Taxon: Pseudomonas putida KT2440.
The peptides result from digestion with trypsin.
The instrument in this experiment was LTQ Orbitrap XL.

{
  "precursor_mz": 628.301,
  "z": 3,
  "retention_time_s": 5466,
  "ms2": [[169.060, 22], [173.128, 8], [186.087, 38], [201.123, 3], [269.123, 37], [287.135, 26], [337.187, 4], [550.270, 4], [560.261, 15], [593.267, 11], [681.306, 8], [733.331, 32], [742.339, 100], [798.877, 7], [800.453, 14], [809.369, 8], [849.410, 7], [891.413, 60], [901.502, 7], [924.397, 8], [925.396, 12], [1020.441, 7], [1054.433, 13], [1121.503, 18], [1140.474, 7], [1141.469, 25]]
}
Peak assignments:
| m/z | ion |
|---|---|
| 169.060 | b2-NH3 |
| 186.087 | b2 |
| 269.123 | b3-H2O |
| 287.135 | b3 |
| 560.261 | y5 |
| 593.267 | int(PAGHTE) |
| 733.331 | y14-H2O^2 |
| 742.339 | y14^2 |
| 798.877 | y15^2 |
| 849.410 | y16^2 |
| 891.413 | y8 |
| 1121.503 | y10 |
Assignment: GQTLPAGHTEPSFGPC(cam)AR
Match confidence: 90%
Next best: -
Modified residues: carbamidomethylation on C16 | Matched intensity: 74% | Bond coverage: 6 of 17 | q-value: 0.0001 | From protein: fumarylacetoacetase (hmgB, Q88E48) | Species: Pseudomonas putida | Precursor neutral mass: 1881.881 Da | Order taken from the database: G1-Q2, P5-H8, T9-E10, P11-F13, G14-R18